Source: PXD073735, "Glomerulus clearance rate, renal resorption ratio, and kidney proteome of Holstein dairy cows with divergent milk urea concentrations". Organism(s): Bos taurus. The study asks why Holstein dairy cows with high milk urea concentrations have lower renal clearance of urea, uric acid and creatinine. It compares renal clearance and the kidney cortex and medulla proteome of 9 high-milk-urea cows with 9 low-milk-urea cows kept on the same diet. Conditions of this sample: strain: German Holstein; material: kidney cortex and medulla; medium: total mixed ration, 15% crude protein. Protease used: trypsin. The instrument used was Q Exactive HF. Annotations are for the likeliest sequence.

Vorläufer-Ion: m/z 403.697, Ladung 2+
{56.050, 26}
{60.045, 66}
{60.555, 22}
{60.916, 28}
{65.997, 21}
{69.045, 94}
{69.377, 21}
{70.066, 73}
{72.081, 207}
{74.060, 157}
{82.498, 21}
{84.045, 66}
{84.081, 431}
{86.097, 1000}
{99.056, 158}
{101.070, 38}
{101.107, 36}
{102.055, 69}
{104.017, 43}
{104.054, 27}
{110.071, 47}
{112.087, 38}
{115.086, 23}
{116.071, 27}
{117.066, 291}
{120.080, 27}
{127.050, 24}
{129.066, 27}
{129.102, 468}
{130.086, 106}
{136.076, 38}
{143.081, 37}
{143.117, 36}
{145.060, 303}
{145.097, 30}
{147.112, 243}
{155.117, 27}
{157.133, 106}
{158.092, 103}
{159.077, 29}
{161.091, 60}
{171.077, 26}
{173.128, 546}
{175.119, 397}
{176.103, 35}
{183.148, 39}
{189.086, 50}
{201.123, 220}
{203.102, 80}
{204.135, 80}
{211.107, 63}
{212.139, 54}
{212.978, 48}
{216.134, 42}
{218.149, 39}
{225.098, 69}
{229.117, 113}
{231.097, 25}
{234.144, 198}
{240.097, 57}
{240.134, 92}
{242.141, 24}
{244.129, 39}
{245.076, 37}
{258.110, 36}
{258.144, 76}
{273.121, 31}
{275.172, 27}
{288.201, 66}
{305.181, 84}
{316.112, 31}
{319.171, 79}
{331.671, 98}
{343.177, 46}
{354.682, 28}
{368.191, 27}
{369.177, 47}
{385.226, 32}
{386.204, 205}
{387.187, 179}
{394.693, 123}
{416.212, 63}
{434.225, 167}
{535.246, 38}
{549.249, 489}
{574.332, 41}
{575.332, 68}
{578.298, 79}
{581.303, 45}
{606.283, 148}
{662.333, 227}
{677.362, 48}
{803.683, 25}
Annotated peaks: 147.11 y1 +K, 234.14 y2 +S, 305.18 y3 +A, 434.23 y4 +E, 549.25 y5 +D, 662.33 y6 +L, 331.67 y6++, 145.06 b2 +GS, 258.14 b3 +L, 129.10 y1-H2O, 130.09 y1-NH3, 216.13 y2-H2O, 416.21 y4-H2O, 127.05 b2-H2O, 240.13 b3-H2O, 117.07 a2, 394.69 p-H2O++, 316.11 internal-DEA, 60.05 imm S, 84.05 imm E-H2O, 84.08 imm K-NH3, 86.10 imm L/I, 101.11 imm K, 102.06 imm E
Best match: GSLDEASK
Assignment confidence: secure
Other candidates: none
Modified residues: none
Matched intensity: 49%
Bonds covered: 6 of 7
Source protein: Superkiller complex protein 3 (SKIC3, A0A3Q1M8Y4)
Measured neutral mass: 805.379 Da